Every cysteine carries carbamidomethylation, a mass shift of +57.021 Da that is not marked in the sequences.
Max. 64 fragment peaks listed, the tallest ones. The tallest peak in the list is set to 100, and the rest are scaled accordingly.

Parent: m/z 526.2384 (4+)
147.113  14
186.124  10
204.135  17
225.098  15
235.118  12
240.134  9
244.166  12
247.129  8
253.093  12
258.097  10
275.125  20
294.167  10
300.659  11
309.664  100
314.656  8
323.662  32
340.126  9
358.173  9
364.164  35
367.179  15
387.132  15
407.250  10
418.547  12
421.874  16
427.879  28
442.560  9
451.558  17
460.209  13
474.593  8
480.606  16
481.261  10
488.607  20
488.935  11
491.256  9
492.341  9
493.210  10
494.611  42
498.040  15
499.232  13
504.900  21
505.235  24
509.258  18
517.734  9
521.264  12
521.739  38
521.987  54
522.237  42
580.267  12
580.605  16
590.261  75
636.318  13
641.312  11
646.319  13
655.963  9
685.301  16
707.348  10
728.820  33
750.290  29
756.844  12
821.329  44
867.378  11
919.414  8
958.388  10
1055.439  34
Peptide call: HRQSHSGEKPHACPECGK
Chance of being right: 90%
Lower-ranked matches: nothing close
Mods: only the fixed ones
Precursor error: -4.1 ppm
Matched intensity: 64%
From protein: Zinc finger protein 444 (ZNF444, Q8N0Y2)
Identified fragments:
147.113  14 y1
186.124  10 y2-H2O
204.135  17 y2
225.098  15 int(SH)
235.118  12 int(PH)
240.134  9 ?
244.166  12 ?
247.129  8 ?
253.093  12 ?
258.097  10 ?
275.125  20 ?
294.167  10 b2
300.659  11 ?
309.664  100 ?
314.656  8 b5-H2O++
323.662  32 b5++
340.126  9 ?
358.173  9 b6-H2O++
364.164  35 y3
367.179  15 b6++
387.132  15 int(CPE)
407.250  10 ?
418.547  12 ?
421.874  16 ?
427.879  28 b11+++
442.560  9 ?
451.558  17 b12+++
460.209  13 b8++
474.593  8 ?
480.606  16 ?
481.261  10 a4
488.607  20 ?
488.935  11 ?
491.256  9 ?
492.341  9 ?
493.210  10 y4
494.611  42 ?
498.040  15 ?
499.232  13 ?
504.900  21 b13+++
505.235  24 b13+++ 13C
509.258  18 b4
517.734  9 ?
521.264  12 ?
521.739  38 prec-H2O++++
521.987  54 prec-NH3++++
522.237  42 prec-NH3++++ 13C
580.267  12 b15+++
580.605  16 b15+++ 13C
590.261  75 y5
636.318  13 ?
641.312  11 b11++
646.319  13 b5
655.963  9 ?
685.301  16 y12++
707.348  10 ?
728.820  33 y13++
750.290  29 y6
756.844  12 b13++
821.329  44 y7
867.378  11 ?
919.414  8 b8
958.388  10 y8
1055.439  34 y9

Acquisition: Sampled organism(s): Homo sapiens. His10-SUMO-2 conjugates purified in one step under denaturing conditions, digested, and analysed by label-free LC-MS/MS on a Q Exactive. The sample: strain: U2OS; treatment: hydroxyurea; time: 24 h; extract: His10-SUMO-2 conjugate purification (denaturing). The peptides come from proteins digested with trypsin. The fragments were produced by HCD.